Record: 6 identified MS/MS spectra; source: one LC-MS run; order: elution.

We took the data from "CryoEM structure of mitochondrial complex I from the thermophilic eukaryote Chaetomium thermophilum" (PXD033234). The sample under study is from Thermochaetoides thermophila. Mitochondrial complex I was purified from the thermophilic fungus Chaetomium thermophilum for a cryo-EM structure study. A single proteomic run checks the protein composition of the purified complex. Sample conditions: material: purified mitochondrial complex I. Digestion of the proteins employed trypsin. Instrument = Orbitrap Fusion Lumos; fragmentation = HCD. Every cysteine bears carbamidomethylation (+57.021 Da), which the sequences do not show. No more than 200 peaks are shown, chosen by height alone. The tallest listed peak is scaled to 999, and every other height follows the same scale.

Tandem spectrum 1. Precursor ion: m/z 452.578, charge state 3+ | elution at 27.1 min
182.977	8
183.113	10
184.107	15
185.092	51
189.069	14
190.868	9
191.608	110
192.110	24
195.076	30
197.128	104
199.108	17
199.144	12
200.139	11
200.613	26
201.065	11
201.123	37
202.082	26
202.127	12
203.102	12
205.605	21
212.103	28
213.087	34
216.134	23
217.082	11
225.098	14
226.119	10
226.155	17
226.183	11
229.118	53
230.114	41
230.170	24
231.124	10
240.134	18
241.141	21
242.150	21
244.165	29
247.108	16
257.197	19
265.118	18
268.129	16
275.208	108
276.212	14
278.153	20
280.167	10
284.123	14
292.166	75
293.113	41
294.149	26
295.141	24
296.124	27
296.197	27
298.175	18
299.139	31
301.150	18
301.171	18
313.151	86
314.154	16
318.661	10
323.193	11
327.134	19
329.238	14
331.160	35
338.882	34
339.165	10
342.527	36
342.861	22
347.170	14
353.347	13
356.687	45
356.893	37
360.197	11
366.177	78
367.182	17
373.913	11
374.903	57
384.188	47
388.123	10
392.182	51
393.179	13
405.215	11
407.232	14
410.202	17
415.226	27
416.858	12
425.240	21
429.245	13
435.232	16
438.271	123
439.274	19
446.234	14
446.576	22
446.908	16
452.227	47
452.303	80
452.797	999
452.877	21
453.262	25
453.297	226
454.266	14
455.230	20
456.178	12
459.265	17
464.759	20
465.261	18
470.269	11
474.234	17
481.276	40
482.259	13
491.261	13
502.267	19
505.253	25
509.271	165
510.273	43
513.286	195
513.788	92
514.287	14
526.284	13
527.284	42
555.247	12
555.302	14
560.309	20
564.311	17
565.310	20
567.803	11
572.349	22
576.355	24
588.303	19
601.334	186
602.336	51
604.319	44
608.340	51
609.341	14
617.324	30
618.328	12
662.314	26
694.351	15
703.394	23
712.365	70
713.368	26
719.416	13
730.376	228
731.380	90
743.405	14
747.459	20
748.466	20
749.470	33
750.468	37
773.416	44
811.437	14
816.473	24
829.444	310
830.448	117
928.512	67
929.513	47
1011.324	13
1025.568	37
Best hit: QTTPVVEYYKK (almost certain)
Peak annotations: y6 at 829.444; y5 at 730.376; y8++ at 513.286; y4 at 601.334; b5-H2O at 509.271; y3 at 438.271; y6 isotope at 830.448; y2 at 275.208; internal-PV at 197.128; y8++ isotope at 513.788; y5 isotope at 731.380; b3-H2O at 313.151; internal-YK at 292.166; y5-H2O at 712.365; y7 at 928.512; internal-VE at 229.118; b6-H2O at 608.340; internal-TT-H2O at 185.092; internal-VEY at 392.182; y4 isotope at 602.336; y7 isotope at 929.513; y5-H2O++ at 356.687; b5-H2O isotope at 510.273; b5 at 527.284; internal-EY at 293.113; b2 at 230.114; internal-VE-CO at 201.123; y8 at 1025.568; y8+++ at 342.527; b3 at 331.160; b2-NH3 at 213.087; internal-YY-CO at 299.139; b2-H2O at 212.103; internal-PVV at 296.197; y6++ at 415.226; y5-H2O isotope at 713.368; y8+++ isotope at 342.861; precursor-H2O+++ at 446.576; internal-PVVE at 425.240; y7++ at 464.759; internal-YYK at 455.230; y2-H2O at 257.197; y3 isotope at 439.274; internal-PVVEY at 588.303; internal-YY at 327.134; internal-EY-CO at 265.118; y7++ isotope at 465.261; internal-TPV at 298.175; y4++ at 301.171; internal-TP at 199.108; b4-H2O at 410.202; b3-H2O isotope at 314.154; precursor-H2O+++ isotope at 446.908; y8++ 2nd isotope at 514.287; y2 isotope at 276.212; y9-NH3++ at 555.302; b6-H2O isotope at 609.341; y6-H2O at 811.437; internal-VE-CO isotope at 202.127; internal-VV at 199.144; internal-VEYY at 555.247; internal-EYY at 456.178; internal-TT at 203.102; internal-TPV-H2O at 280.167

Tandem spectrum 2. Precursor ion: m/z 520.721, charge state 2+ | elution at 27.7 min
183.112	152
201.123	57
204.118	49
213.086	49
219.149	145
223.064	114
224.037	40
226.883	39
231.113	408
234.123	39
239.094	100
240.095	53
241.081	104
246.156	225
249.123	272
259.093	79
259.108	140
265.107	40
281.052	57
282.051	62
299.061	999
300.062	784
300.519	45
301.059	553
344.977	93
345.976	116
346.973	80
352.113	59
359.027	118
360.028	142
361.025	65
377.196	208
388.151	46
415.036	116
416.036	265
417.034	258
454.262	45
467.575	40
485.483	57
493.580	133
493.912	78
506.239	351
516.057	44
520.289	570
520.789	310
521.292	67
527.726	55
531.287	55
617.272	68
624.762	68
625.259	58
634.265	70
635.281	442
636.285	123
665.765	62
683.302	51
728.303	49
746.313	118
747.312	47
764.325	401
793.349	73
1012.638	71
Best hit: EFEEEMAR (almost certain)
Peak annotations: y5 at 635.281; y6 at 764.325; y4 at 506.239; a2 at 249.123; y2 at 246.156; y3 at 377.196; b2-H2O at 259.108; y5 isotope at 636.285; y6-H2O at 746.313; y5-H2O at 617.272; y6-H2O isotope at 747.312; b3-H2O at 388.151

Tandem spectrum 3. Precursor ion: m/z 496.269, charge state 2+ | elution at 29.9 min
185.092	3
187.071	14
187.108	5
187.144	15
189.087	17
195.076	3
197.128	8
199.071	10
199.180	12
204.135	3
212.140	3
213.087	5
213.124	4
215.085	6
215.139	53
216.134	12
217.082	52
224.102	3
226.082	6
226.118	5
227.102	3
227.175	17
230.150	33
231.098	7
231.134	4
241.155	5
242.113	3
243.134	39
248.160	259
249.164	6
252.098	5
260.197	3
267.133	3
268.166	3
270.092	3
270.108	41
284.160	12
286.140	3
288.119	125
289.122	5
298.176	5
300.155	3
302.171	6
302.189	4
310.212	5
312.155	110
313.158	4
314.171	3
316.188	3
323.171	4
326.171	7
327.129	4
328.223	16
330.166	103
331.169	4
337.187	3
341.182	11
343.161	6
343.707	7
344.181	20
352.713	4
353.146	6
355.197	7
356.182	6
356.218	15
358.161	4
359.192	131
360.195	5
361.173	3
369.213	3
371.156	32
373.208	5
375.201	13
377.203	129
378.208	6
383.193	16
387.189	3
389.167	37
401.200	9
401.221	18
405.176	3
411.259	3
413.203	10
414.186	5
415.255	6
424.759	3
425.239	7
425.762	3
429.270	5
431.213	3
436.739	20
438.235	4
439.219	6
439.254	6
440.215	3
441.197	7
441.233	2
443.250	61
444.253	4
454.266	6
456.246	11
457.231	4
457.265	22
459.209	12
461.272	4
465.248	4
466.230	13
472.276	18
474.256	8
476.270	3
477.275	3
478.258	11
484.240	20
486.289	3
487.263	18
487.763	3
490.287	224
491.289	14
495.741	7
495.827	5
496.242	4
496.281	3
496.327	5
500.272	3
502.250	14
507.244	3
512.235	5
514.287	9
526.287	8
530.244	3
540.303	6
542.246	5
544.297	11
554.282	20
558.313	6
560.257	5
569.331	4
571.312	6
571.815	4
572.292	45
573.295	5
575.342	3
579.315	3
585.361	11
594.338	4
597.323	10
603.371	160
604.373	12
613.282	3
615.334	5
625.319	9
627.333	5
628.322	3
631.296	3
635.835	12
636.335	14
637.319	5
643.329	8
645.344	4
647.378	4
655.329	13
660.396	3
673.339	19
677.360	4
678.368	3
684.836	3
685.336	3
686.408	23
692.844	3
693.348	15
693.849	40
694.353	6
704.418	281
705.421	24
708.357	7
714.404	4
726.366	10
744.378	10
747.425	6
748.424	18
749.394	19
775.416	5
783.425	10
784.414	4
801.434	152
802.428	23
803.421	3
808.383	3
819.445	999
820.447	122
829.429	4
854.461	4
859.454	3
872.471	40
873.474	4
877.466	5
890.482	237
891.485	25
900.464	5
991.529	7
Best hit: TADTLLETK (almost certain)
Peak annotations: y7 at 819.445; y6 at 704.418; y2 at 248.160; y8 at 890.482; y4 at 490.287; y5 at 603.371; y7-H2O at 801.434; y3-H2O at 359.192; y3 at 377.203; b3 at 288.119; y7 isotope at 820.447; internal-DTL-H2O at 312.155; internal-DTL at 330.166; internal-DTLL at 443.250; internal-TL at 215.139; internal-DT at 217.082; b3-H2O at 270.108; y8-H2O at 872.471; internal-LE at 243.134; b4 at 389.167; y2-H2O at 230.150; b4-H2O at 371.156; y8 isotope at 891.485; y6 isotope at 705.421; y6-H2O at 686.408; internal-TLLE at 457.265; y8-H2O++ at 436.739; internal-LET at 344.181; b5-H2O at 484.240; precursor-H2O++ at 487.263; y7-H2O++ at 401.221; y4-H2O at 472.276; internal-DT-CO at 189.087; internal-LL at 227.175; internal-TLL at 328.223; internal-LLE at 356.218; internal-TL-CO at 187.144; y4 isotope at 491.289; b5 at 502.250; internal-AD at 187.071; y5 isotope at 604.373; internal-LL-CO at 199.180; y5-H2O at 585.361; b6-H2O at 597.323; internal-DT-H2O at 199.071; b7 at 744.378; b7-H2O at 726.366; internal-ADTL at 401.200; internal-TL-H2O at 197.128; a5 at 474.256; internal-ET at 231.098; internal-LET-H2O at 326.171; precursor at 991.529; y6-H2O++ at 343.707; y2 isotope at 249.164; y3 isotope at 378.208; y3-H2O isotope at 360.195; b6 at 615.334; internal-ET-H2O at 213.087; internal-TLL-H2O at 310.212; b3 isotope at 289.122; y2-NH3 at 231.134; internal-DTL-H2O isotope at 313.158; internal-DTLL isotope at 444.253; y6++ at 352.713; y8-H2O isotope at 873.474; internal-DTL isotope at 331.169; y5++ at 302.189; a4 at 361.173; precursor-H2O++ isotope at 487.763

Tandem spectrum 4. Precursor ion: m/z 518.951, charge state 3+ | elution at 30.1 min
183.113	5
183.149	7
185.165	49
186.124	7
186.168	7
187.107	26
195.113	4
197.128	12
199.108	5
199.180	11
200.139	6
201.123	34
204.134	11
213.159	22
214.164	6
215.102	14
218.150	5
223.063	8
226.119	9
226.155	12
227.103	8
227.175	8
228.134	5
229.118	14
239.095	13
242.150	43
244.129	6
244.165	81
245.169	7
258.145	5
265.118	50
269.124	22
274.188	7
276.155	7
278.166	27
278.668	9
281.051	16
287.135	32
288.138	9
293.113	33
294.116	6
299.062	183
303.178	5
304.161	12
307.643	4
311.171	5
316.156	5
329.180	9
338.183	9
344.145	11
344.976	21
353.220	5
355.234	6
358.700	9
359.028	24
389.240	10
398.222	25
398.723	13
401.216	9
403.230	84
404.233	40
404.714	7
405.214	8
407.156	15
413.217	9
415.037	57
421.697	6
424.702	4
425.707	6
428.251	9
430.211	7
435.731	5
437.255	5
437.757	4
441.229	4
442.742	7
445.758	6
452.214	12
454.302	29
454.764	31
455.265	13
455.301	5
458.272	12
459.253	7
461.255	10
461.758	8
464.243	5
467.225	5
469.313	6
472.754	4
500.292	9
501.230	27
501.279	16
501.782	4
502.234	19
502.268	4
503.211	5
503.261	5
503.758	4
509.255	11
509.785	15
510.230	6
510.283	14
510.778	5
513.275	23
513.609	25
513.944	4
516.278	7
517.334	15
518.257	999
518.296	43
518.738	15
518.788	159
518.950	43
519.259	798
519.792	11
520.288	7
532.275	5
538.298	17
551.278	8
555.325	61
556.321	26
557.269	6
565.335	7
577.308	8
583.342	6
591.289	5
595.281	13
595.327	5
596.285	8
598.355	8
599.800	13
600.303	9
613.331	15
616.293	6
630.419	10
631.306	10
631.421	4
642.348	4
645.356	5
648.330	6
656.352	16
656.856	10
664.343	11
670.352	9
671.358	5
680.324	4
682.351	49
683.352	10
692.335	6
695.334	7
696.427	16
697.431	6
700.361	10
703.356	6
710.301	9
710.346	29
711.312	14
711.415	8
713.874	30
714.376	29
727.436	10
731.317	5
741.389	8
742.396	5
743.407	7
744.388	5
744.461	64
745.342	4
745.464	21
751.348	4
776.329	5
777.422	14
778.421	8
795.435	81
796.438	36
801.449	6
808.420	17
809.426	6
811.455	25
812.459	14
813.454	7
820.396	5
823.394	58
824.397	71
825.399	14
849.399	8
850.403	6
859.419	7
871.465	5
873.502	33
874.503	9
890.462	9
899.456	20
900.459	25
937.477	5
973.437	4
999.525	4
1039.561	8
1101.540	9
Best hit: KDSGKDIDLEPLPK (highly likely)
Peak annotations: y2 at 244.165; precursor+++ at 518.950; y13++ at 713.874; y4 at 454.302; y13++ isotope at 714.376; y7 at 811.455; precursor-NH3+++ isotope at 513.609; precursor-NH3+++ at 513.275; y6 at 696.427; y7 isotope at 812.459; b11++ at 599.800; y2-H2O at 226.155; b6 at 631.306; b11++ isotope at 600.303; b10 at 1101.540; b2-H2O at 226.119; b10++ at 551.278; b2-NH3 at 227.103; y9 at 1039.561; y2 isotope at 245.169; b8 at 859.419; b8++ at 430.211; y5-H2O at 565.335; b5 at 516.278; y5 at 583.342; y6 isotope at 697.431; b2 at 244.129; b8-NH3++ at 421.697; b7 at 744.388; b11-NH3++ at 591.289; b6++ at 316.156; precursor-NH3+++ 2nd isotope at 513.944; b6-NH3++ at 307.643

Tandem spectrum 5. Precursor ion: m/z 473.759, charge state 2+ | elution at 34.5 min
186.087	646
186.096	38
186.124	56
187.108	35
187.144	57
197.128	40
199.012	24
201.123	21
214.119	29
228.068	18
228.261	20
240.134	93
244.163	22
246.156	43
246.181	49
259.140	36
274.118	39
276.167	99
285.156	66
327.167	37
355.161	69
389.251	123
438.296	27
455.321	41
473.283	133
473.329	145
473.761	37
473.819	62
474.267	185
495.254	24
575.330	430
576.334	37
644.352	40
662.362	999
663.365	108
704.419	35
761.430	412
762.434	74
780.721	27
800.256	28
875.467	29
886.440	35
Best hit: ANVSWLTR (almost certain)
Peak annotations: y5 at 662.362; b2 at 186.087; y4 at 575.330; y6 at 761.430; y3 at 389.251; y5 isotope at 663.365; y2 at 276.167; y6 isotope at 762.434; b4-NH3 at 355.161; b3 at 285.156; internal-NV-CO at 186.124; y5-H2O at 644.352; internal-SW at 274.118; y4 isotope at 576.334; precursor++ at 473.761; y2-NH3 at 259.140; internal-VS at 187.108; y7 at 875.467; internal-NV at 214.119

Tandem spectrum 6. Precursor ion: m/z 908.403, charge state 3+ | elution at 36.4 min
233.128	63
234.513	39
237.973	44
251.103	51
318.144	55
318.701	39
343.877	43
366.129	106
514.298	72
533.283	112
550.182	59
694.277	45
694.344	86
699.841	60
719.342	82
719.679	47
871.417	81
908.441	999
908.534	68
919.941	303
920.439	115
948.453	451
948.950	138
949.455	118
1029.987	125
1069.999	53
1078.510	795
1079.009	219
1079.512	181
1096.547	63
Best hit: SDYSDPYGPGGAASTVGSSYRDNPFR (highly likely)
Peak annotations: y21++ at 1078.510; y19++ at 948.453; y18++ at 919.941; y21++ isotope at 1079.009; y21++ 2nd isotope at 1079.512; y19++ isotope at 948.950; y20++ at 1029.987; y19++ 2nd isotope at 949.455; y18++ isotope at 920.439; y4 at 533.283; b3 at 366.129; y17++ at 871.417; y12++ at 699.841; b5-H2O at 550.182; internal-PYG at 318.144; y21-NH3++ at 1069.999; internal-YS at 251.103